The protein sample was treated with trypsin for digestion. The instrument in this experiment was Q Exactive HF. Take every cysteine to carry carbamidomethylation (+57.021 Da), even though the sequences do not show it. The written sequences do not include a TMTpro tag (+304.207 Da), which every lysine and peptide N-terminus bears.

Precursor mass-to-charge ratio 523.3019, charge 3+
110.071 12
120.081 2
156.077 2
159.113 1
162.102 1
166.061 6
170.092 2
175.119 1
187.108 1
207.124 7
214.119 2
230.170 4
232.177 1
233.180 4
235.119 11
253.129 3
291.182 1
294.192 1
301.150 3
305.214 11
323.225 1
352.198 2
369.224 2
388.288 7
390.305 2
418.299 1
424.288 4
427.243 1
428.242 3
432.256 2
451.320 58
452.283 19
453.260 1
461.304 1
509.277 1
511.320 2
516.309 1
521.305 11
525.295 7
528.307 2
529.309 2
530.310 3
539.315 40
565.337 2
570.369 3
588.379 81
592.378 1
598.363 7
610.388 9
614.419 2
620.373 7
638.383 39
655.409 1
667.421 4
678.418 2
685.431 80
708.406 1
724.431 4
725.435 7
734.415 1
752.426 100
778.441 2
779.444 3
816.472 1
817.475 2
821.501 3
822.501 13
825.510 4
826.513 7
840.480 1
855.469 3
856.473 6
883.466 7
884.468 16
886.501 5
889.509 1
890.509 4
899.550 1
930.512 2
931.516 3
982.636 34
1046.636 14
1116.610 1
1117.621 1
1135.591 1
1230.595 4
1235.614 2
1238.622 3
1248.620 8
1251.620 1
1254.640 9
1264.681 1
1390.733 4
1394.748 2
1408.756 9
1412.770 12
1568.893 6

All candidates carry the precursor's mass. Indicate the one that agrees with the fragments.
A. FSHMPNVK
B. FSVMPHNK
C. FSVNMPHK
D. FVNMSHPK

C

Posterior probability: 99%
Ions assigned: 110.07 is immonium H; 120.08 is immonium F; 159.11 is SV-CO internal; 187.11 is SV internal; 207.12 is PH-CO internal; 214.12 is VN internal; 235.12 is PH internal; 301.15 is SVN internal; 305.21 is whole tag; 424.29 is a1; 451.32 is y1; 452.28 is b1; 511.32 is a2; 521.31 is b2-H2O; 539.32 is b2; 570.37 is y2-H2O; 588.38 is y2; 610.39 is a3; 620.37 is b3-H2O; 638.38 is b3; 667.42 is y3-H2O; 685.43 is y3; 724.43 is a4; 734.42 is b4-H2O; 752.43 is b4; 816.47 is y4; 855.47 is a5; 883.47 is b5; 930.51 is y5; 1116.61 is y7; 1117.62 is y7 iso1